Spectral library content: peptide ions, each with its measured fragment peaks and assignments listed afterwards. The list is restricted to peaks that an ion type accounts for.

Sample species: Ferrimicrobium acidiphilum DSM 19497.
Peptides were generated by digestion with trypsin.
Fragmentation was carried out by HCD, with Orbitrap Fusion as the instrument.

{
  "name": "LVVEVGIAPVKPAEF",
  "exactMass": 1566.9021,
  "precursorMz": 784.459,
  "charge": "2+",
  "masses": [185.165,213.160,229.118,277.118,298.140,312.228,325.224,328.187,385.210,396.259,399.224,413.277,427.258,441.271,463.220,540.341,591.314,597.361,622.358,710.445,775.456,781.484,787.435,858.471,971.552,1028.577,1127.644,1256.686,1273.783,1355.746],
  "heights": [14,25,11,7,4,12,17,12,4,9,5,6,5,46,25,14,17,22,16,14,4,16,89,77,21,100,35,23,5,17],
  "label": ["a2","b2","internal VE","y2-H2O","internal PAE","b3","internal PVK","internal VVE","internal VEVG","internal APVK","internal EVGI","a4","internal VVEV","b4","y4","b5","y5","b6","internal PVKPAE","b7","precursor-H2O 2+","b8","y7","y8","y9","y10","y11","y12","b13","y13"]
}
Confidence in the match: 99%